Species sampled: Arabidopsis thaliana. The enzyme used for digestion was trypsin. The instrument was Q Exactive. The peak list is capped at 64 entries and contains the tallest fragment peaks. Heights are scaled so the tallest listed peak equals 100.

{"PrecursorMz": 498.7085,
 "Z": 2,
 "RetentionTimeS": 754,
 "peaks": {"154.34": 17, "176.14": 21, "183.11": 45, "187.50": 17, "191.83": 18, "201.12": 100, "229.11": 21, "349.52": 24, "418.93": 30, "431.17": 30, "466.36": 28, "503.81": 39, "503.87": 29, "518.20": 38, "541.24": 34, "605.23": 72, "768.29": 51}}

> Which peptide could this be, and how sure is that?
- EVYSSHM(ox)Q, probability 0.90
- EVYSSH(ox)MQ, probability 0.05
The doubt is over which residue is modified.

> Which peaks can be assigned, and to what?
431.17,y3
518.20,y4
605.23,y5
768.29,y6
229.11,b2
541.24,y5-CH4SO
201.12,a2

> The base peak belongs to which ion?
m/z 201.12 is a2: the first 2 residues (EV), charge 1+, minus CO.

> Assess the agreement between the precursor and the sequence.
The computed m/z is 498.7082; the error is therefore +0.6 ppm.

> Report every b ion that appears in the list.
b2.